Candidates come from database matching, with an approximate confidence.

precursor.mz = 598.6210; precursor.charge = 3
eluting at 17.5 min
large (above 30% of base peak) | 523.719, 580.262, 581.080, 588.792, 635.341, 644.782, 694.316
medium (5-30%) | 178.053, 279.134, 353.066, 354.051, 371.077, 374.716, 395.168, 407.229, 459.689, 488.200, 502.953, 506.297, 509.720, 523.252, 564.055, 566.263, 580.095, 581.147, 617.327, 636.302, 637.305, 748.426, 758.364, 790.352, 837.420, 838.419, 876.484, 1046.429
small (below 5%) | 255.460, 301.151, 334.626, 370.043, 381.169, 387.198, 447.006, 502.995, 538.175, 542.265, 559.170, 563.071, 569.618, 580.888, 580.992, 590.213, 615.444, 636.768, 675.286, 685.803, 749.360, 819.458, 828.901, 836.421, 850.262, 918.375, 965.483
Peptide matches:
  HGVHDENEGAIEVKPY [very strong, 99%]
Chemical formula: C78H116N22O27
Monoisotopic mass: 1792.8380 Da
Protein: Oxygen-dependent choline dehydrogenase (betA, P60336)
Residues: 552-567
Specificity: one end was not made by the enzyme
Ions assigned: 279.13: y2+; 374.72: y6++; 395.17: b7++; 407.23: y3+; 459.69: b8++; 488.20: b9++; 506.30: y4+; 523.72: b10++; 580.26: b11++; 617.33: y5-H2O+; 635.34: y5+; 644.78: b12++; 675.29: b6+; 685.80: b13-NH3++; 694.32: b13++; 748.43: y6+; 749.36: b14-H2O++; 758.36: b14++; 819.46: y7+; 828.90: y15++; 876.48: y8+; 918.38: b8+; 1046.43: b10+

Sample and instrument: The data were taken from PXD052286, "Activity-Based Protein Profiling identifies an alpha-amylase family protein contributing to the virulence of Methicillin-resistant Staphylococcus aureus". Sample origin: Staphylococcus aureus. Sample conditions: strain: USA300 JE2; material: cells; medium: tryptic soy agar with 100 mM MgCl2; time: 24 h growth; extract: streptavidin enrichment of probe-labelled proteins. Protein digestion was performed with trypsin. How were the spectra acquired? On LTQ Orbitrap, using CID.